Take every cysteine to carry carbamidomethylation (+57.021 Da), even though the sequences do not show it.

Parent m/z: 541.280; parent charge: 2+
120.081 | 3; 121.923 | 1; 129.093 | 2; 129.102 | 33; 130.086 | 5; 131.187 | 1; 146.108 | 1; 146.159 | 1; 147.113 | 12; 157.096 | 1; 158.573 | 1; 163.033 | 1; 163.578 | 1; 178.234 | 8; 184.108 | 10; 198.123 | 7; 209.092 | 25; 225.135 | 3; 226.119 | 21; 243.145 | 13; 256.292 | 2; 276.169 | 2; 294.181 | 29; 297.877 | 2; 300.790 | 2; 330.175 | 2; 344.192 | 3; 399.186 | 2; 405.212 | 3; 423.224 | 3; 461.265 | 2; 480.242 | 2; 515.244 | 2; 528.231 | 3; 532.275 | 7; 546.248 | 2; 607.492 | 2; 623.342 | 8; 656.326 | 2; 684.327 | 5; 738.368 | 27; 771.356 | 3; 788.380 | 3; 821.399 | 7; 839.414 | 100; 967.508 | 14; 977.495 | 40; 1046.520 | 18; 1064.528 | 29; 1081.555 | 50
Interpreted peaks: y1 +K = 147.113 | y2 +F = 294.181 | y3 +E = 423.224 | y5 +VT = 623.342 | y6 +D = 738.368 | y7 +T = 839.414 | y8 +K = 967.508 | b2 +NK = 243.145 | b3 +T = 344.192 | b6 2+ +DVT = 330.175 | b7 +E = 788.380 | y1-H2O = 129.102 | y1-NH3 = 130.086 | y2-H2O = 276.169 | y3-H2O = 405.212 | y7-H2O = 821.399 | b2-H2O = 225.135 | b2-NH3 = 226.119 | b7-NH3 = 771.356 | p-H2O 2+ = 532.275 | p = 1081.555 | imm F = 120.081
Best hit: NKTDVTEFK [almost certain, 99%]
Explained intensity: 66% | Bonds covered: 7 of 8 | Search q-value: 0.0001 | Protein: PTB domain-containing adapter protein ced-6 isoform X1 (LOC113504275, A0A7E5WNI0) | Protein's organism: Trichoplusia ni | Order not fixed by the main ion series: V5-T6

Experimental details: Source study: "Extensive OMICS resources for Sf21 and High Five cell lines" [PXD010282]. Organisms in this study: Spodoptera frugiperda and Trichoplusia ni. Sample details: strain: High Five; material: cells; extract: tryptic peptides, high pH reversed-phase prefractionated; method: MaxQuant Andromeda peak list, HCD FTMS. The peptides result from digestion with trypsin. Fragment peaks have been charge-reduced to 1+ wherever their charge could be determined.